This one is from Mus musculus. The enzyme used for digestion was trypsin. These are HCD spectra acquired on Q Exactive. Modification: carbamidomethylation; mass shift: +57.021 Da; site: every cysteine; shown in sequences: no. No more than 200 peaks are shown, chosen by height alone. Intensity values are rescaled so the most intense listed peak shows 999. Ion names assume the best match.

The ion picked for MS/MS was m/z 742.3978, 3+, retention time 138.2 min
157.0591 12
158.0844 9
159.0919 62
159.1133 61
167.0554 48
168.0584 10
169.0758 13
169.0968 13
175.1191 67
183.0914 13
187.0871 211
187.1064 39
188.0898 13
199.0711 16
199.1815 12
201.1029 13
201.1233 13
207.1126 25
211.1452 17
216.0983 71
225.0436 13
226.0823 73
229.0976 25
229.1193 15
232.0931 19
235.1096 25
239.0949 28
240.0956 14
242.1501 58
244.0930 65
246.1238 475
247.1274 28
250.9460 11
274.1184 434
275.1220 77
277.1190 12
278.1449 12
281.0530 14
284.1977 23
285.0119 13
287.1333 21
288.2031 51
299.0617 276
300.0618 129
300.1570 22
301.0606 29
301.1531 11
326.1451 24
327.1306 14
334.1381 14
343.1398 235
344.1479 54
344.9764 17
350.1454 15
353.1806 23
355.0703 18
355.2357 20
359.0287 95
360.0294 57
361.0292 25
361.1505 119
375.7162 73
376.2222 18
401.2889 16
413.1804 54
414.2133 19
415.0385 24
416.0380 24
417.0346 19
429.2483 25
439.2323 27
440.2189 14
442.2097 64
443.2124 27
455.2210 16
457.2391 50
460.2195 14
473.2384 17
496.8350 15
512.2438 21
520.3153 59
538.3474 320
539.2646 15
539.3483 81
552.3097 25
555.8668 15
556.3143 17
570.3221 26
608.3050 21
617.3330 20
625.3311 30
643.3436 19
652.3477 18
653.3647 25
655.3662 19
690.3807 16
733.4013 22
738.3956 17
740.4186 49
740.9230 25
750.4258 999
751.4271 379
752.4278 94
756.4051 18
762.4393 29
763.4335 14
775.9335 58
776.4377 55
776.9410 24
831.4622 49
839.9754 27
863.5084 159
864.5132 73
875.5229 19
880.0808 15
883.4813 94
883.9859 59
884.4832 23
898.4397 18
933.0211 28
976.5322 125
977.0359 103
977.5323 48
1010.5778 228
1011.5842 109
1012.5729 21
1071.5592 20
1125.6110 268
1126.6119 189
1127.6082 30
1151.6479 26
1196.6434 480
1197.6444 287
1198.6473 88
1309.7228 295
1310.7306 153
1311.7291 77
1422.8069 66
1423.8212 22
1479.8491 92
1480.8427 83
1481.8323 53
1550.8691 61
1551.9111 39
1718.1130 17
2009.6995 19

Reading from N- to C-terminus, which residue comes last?
R, arginine.

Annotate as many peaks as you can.
175.1191 = y1 +R, 288.2031 = y2 +L, 401.2889 = y3 +L, 538.3474 = y4 +H, 750.4258 = y6 +PD, 375.7162 = y6^2+, 863.5084 = y7 +I, 1010.5778 = y8 +F, 1125.6110 = y9 +D, 1196.6434 = y10 +A, 1309.7228 = y11 +L, 655.3662 = y11^2+, 1422.8069 = y12 +L, 740.4186 = y13^2+ +G, 1550.8691 = y14 +A, 775.9335 = y14^2+, 839.9754 = y15^2+ +Q, 883.4813 = y16^2+ +S, 933.0211 = y17^2+ +V, 976.5322 = y18^2+ +S, 274.1184 = b2 +SW, 361.1505 = b3 +S, 460.2195 = b4 +V, 733.4013 = y6-NH3, 831.4622 = y15-NH3^2+, 343.1398 = b3-H2O, 442.2097 = b4-H2O, 898.4397 = b9-H2O, 246.1238 = a2, 159.1133 = SV-CO internal, 169.0968 = SV-H2O internal, 187.1064 = SV internal, 211.1452 = IP internal, 216.0983 = SQ internal, 242.1501 = AGL internal, 284.1977 = GLL internal, 287.1333 = SQA internal, 300.1570 = LAD internal, 334.1381 = ADF internal, 350.1454 = PDH internal, 355.2357 = AGLL internal, 473.2384 = DFIP internal, 159.0919 = imm W, 247.1274 = a2 M+1, 275.1220 = b2 M+1, 443.2124 = b4-H2O M+1, 539.3483 = y4 M+1, 740.9230 = y13^2+ M+1, 751.4271 = y6 M+1, 752.4278 = y6 M+2, 776.4377 = y14^2+ M+1, 776.9410 = y14^2+ M+2, 864.5132 = y7 M+1, 883.9859 = y16^2+ M+1, 884.4832 = y16^2+ M+2, 977.0359 = y18^2+ M+1, 977.5323 = y18^2+ M+2, 1011.5842 = y8 M+1, 1126.6119 = y9 M+1, 1127.6082 = y9 M+2, 1197.6444 = y10 M+1, 1198.6473 = y10 M+2, 1310.7306 = y11 M+1, 1311.7291 = y11 M+2, 1423.8212 = y12 M+1

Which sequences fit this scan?
SWSVSQAGLLADFIPDHLLR (99%)

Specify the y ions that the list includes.
y1, y2, y3, y4, y6, y7, y8, y9, y10, y11, y12, y13, y14, y15, y16, y17 and y18.